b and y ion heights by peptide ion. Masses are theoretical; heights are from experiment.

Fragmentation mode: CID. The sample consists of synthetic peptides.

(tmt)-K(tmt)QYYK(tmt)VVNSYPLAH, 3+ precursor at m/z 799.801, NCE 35
437.251 / 8 y4, 587.428 / 2 b1,
600.314 / 9 y5, 687.346 / 5 y6,
699.939 / 8 b5++, 715.487 / 3 b2,
749.473 / 20 b6++, 856.029 / 12 b8++,
899.545 / 20 b9++, 900.457 / 6 y8,
981.077 / 73 b10++, 999.526 / 1 y9,
1029.603 / 6 b11++, 1086.145 / 47 b12++,
1121.664 / 100 b13++

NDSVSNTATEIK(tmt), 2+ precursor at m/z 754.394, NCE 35
230.077 / 9 b2, 317.109 / 5 b3,
376.276 / 88 y1, 416.178 / 8 b4,
489.360 / 84 y2, 503.210 / 6 b5,
546.809 / 6 y8++, 596.343 / 6 y9++,
617.253 / 10 b6, 618.402 / 40 y3,
639.859 / 18 y10++, 697.372 / 7 y11++,
718.300 / 29 b7, 719.450 / 100 y4,
789.337 / 12 b8, 790.487 / 60 y5,
890.385 / 7 b9, 891.535 / 36 y6,
1005.578 / 23 y7, 1019.428 / 19 b10,
1092.610 / 86 y8, 1132.512 / 37 b11,
1191.678 / 7 y9, 1278.710 / 3 y10

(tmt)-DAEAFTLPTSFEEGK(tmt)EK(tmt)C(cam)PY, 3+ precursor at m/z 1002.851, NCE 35
345.197 / 22 b1, 416.234 / 15 b2,
439.165 / 4 y3, 545.277 / 46 b3,
616.314 / 44 b4, 641.865 / 4 y6++,
670.376 / 78 y7++, 734.897 / 44 y8++,
763.382 / 59 b5, 796.422 / 46 y4,
799.418 / 7 y9++, 864.430 / 65 b6,
872.953 / 22 y10++, 916.469 / 35 y11++,
925.465 / 31 y5, 966.992 / 15 y12++,
977.514 / 100 b7, 1015.519 / 94 y13++,
1041.543 / 19 b15++, 1072.061 / 44 y14++,
1074.567 / 6 b8, 1106.065 / 33 b16++,
1122.585 / 52 y15++, 1175.615 / 9 b9,
1196.119 / 46 y16++, 1231.638 / 65 y17++,
1262.647 / 6 b10, 1282.723 / 7 y6,
1284.694 / 17 b17++, 1296.159 / 31 y18++,
1331.677 / 30 y19++, 1339.744 / 20 y7,
1409.715 / 6 b11, 1468.787 / 11 y8,
1538.758 / 11 b12, 1597.830 / 9 y9,
1667.800 / 11 b13, 1744.898 / 4 y10,
1831.930 / 4 y11

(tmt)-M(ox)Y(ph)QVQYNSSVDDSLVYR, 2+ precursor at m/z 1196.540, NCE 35
338.182 / 3 y2, 377.206 / 2 b1,
437.251 / 4 y3, 550.335 / 4 y4,
570.780 / 2 y10++, 620.235 / 4 b2,
637.367 / 100 y5, 709.333 / 3 y12++,
748.294 / 7 b3, 752.394 / 69 y6,
773.363 / 3 y13++, 822.897 / 1 y14++,
847.362 / 20 b4, 867.421 / 25 y7,
886.926 / 2 y15++, 966.489 / 13 y8,
975.421 / 21 b5, 1008.441 / 4 y16++,
1053.521 / 21 y9, 1138.484 / 60 b6,
1140.553 / 34 y10, 1252.527 / 15 b7,
1254.596 / 24 y11, 1339.559 / 2 b8,
1417.659 / 30 y12, 1426.591 / 1 b9,
1525.660 / 2 b10, 1545.718 / 20 y13,
1640.687 / 35 b11, 1644.786 / 10 y14,
1755.714 / 35 b12, 1772.845 / 4 y15

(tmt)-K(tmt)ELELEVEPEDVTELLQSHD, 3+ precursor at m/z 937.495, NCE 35
358.136 / 7 y3, 415.281 / 2 b3++,
479.802 / 12 b4++, 486.194 / 3 y4,
536.344 / 9 b5++, 587.428 / 9 b1,
599.278 / 6 y5, 600.866 / 56 b6++,
643.299 / 1 y11++, 650.400 / 33 b7++,
691.825 / 10 y12++, 712.362 / 5 y6,
714.921 / 100 b8++, 716.471 / 20 b2,
756.347 / 2 y13++, 763.448 / 4 b9++,
805.881 / 3 y14++, 827.969 / 9 b10++,
829.555 / 4 b3, 841.405 / 4 y7,
870.402 / 1 y15++, 885.482 / 32 b11++,
942.453 / 3 y8, 958.597 / 4 b4,
985.540 / 4 b13++, 1041.521 / 10 y9,
1048.007 / 1 y18++, 1050.062 / 23 b14++,
1071.681 / 3 b5, 1106.604 / 19 b15++,
1112.529 / 1 y19++, 1156.548 / 6 y10,
1163.146 / 12 b16++, 1200.724 / 7 b6,
1227.175 / 10 b17++, 1270.691 / 4 b18++,
1285.591 / 2 y11, 1299.792 / 8 b7,
1382.643 / 31 y12, 1428.835 / 16 b8,
1511.686 / 5 y13, 1610.754 / 3 y14

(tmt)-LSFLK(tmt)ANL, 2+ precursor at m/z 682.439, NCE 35
343.254 / 17 b1, 430.286 / 11 b2,
524.352 / 43 b5++, 559.871 / 20 b6++,
577.355 / 11 b3, 616.892 / 100 b7++,
674.440 / 29 y4, 690.439 / 5 b4,
787.524 / 12 y5, 934.592 / 11 y6,
1021.624 / 34 y7, 1118.734 / 1 b6

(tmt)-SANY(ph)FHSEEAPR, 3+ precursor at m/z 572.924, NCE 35
175.119 / 3 y1, 272.172 / 13 y2,
317.202 / 2 b1, 343.209 / 23 y3,
344.667 / 4 y6++, 388.239 / 3 b2,
413.196 / 14 y7++, 472.251 / 19 y4,
486.730 / 2 y8++, 502.282 / 19 b3,
515.223 / 36 b6++, 558.739 / 11 b7++,
601.294 / 23 y5, 608.245 / 3 y9++,
623.261 / 14 b8++, 665.267 / 5 y10++,
687.782 / 18 b9++, 688.326 / 100 y6,
700.785 / 4 y11++, 723.300 / 21 b10++,
745.312 / 22 b4, 771.827 / 7 b11++,
825.385 / 17 y7, 892.380 / 38 b5,
972.453 / 2 y8, 1029.439 / 1 b6

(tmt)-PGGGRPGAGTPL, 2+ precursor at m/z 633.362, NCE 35
229.155 / 49 y2, 327.223 / 4 b1,
330.202 / 4 y3, 376.224 / 3 b6++,
384.244 / 19 b2, 387.224 / 2 y4,
404.735 / 4 b7++, 413.233 / 2 y9++,
440.254 / 10 b8++, 441.266 / 11 b3,
441.743 / 2 y10++, 458.261 / 2 y5,
468.764 / 16 b9++, 470.254 / 2 y11++,
498.287 / 15 b4, 515.282 / 7 y6,
519.288 / 74 b10++, 567.815 / 25 b11++,
612.335 / 100 y7, 654.388 / 31 b5,
751.441 / 3 b6, 768.436 / 3 y8,
808.463 / 4 b7, 825.458 / 12 y9,
879.500 / 3 b8, 882.479 / 19 y10,
936.521 / 4 b9, 939.501 / 28 y11,
1037.569 / 91 b10

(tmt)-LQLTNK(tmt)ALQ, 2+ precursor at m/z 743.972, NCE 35
343.254 / 11 b1, 344.731 / 2 y4++,
471.313 / 12 b2, 572.848 / 2 y8++,
578.876 / 23 b6++, 584.397 / 10 b3,
614.395 / 60 b7++, 670.937 / 100 b8++,
685.445 / 32 b4, 688.456 / 5 y4,
799.488 / 3 b5, 802.498 / 7 y5,
903.546 / 12 y6, 1016.630 / 9 y7,
1144.689 / 11 y8, 1156.745 / 1 b6,
1340.867 / 1 b8

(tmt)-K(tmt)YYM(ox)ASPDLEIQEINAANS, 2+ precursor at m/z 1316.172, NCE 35
476.210 / 1 y5, 587.428 / 15 b1,
589.294 / 3 y6, 718.337 / 2 y7,
750.491 / 11 b2, 772.415 / 7 b9++,
836.936 / 18 b10++, 846.395 / 4 y8,
893.479 / 13 b11++, 913.555 / 18 b3,
957.508 / 15 b12++, 959.479 / 3 y9,
1022.029 / 44 b13++, 1060.590 / 13 b4,
1078.571 / 75 b14++, 1088.522 / 1 y10,
1131.627 / 22 b5, 1135.593 / 73 b15++,
1171.111 / 100 b16++, 1201.606 / 8 y11,
1206.630 / 54 b17++, 1218.659 / 54 b6,
1263.651 / 51 b18++, 1316.633 / 14 y12,
1413.686 / 8 y13, 1430.739 / 38 b8,
1500.718 / 2 y14, 1543.823 / 15 b9,
1672.866 / 24 b10, 1785.950 / 21 b11,
1914.008 / 8 b12

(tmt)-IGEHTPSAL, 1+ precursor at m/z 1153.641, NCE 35
343.254 / 2 b1, 387.224 / 2 y4,
400.276 / 4 b2, 529.318 / 30 b3,
625.330 / 5 y6, 666.377 / 44 b4,
767.425 / 100 b5, 811.394 / 9 y8,
864.478 / 2 b6, 951.510 / 9 b7,
1022.547 / 42 b8

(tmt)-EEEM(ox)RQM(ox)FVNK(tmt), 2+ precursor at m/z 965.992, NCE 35
490.319 / 25 y2, 617.298 / 50 b3,
657.847 / 50 y8++, 722.368 / 25 y9++,
786.889 / 100 y10++, 920.435 / 25 b5,
1314.686 / 25 y8

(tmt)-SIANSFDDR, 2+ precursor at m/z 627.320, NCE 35
175.119 / 1 y1, 290.146 / 48 y2,
317.202 / 6 b1, 430.286 / 7 b2,
501.323 / 8 b3, 552.241 / 3 y4,
615.366 / 11 b4, 639.273 / 1 y5,
702.398 / 5 b5, 753.316 / 3 y6,
824.353 / 8 y7, 849.467 / 5 b6,
937.437 / 5 y8, 964.494 / 100 b7,
1079.521 / 28 b8

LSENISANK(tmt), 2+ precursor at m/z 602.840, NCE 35
201.123 / 1 b2, 330.166 / 2 b3,
376.276 / 17 y1, 438.261 / 2 y6++,
444.209 / 11 b4, 490.319 / 41 y2,
502.782 / 10 y7++, 546.298 / 5 y8++,
557.293 / 42 b5, 561.356 / 30 y3,
644.325 / 6 b6, 648.388 / 100 y4,
715.362 / 10 b7, 761.472 / 8 y5,
829.405 / 5 b8, 875.515 / 6 y6,
1004.557 / 2 y7